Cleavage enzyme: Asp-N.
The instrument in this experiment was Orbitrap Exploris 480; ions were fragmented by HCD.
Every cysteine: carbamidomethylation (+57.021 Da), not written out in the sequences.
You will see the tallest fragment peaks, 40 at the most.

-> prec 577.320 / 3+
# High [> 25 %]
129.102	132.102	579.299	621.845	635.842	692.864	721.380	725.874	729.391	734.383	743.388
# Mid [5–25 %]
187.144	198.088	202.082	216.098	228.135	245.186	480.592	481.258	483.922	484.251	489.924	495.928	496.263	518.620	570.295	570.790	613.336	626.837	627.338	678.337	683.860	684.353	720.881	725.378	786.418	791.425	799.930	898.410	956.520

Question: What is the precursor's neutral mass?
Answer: By the relation M = (m/z − 1.00728) × 3, M is 1728.938 Da.

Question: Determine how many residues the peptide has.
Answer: It contains 15 residues.

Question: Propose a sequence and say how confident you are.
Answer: EEDRKKAVSNINTLL (0.99)

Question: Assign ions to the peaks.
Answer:
ion	m/z
y1	132.10
NT-H2O internal	198.09
SN internal	202.08
NT internal	216.10
NI internal	228.14
y2	245.19
b10-H2O(2+)	570.30
b10-NH3(2+)	570.79
b10(2+)	579.30
b11-H2O(2+)	626.84
b11-H2O(2+) M+1	627.34
b11(2+)	635.84
b12-H2O(2+)	683.86
b12-NH3(2+)	684.35
b12(2+)	692.86
b13-H2O(2+)	734.38
b13(2+)	743.39
b6	786.42
b14(2+)	799.93
b8	956.52

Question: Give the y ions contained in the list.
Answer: y1 and y2.

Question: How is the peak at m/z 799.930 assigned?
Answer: The signal at m/z 799.930 corresponds to b14(2+), namely the first 14 residues (EEDRKKAVSNINTL), charge 2+.

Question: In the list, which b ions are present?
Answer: b6, b8, b10, b11, b12, b13 and b14.